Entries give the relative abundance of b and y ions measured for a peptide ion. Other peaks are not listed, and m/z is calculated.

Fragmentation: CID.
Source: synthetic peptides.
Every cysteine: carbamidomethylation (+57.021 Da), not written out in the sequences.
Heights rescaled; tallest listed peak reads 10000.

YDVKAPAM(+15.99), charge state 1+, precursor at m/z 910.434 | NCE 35
{745.388, 1899} = b7
{674.351, 300} = b6
{632.344, 6201} = y6
{577.298, 10000} = b5
{533.275, 700} = y5
{506.261, 2600} = b4
{405.180, 2700} = y4
{378.166, 700} = b3
{334.143, 1600} = y3
{279.098, 300} = b2

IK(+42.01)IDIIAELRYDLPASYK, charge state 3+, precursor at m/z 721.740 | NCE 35
{1025.565, 1000} = y17 2+
{940.512, 10000} = y16 2+
{883.970, 3401} = y15 2+
{826.456, 500} = y14 2+
{769.914, 700} = y13 2+
{743.419, 200} = b12 2+
{713.372, 400} = y12 2+
{685.906, 100} = b11 2+
{678.382, 500} = y6
{677.854, 100} = y11 2+
{625.392, 200} = b5
{613.332, 600} = y10 2+
{565.298, 200} = y5
{556.790, 100} = y9 2+
{512.308, 200} = b4
{397.281, 300} = b3
{284.197, 800} = b2

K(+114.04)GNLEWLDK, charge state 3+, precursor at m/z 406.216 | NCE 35
{690.346, 900} = y5
{656.336, 1899} = b5
{561.303, 10000} = y4
{535.767, 300} = b8 2+
{527.294, 2300} = b4
{487.751, 100} = y8 2+
{478.253, 1400} = b7 2+
{459.240, 300} = y7 2+
{421.711, 2000} = b6 2+
{414.210, 1100} = b3
{375.224, 2700} = y3
{345.676, 500} = y5 2+
{328.672, 8501} = b5 2+
{300.167, 400} = b2
{281.155, 2900} = y4 2+
{264.150, 400} = b4 2+
{262.140, 1000} = y2
{147.113, 200} = y1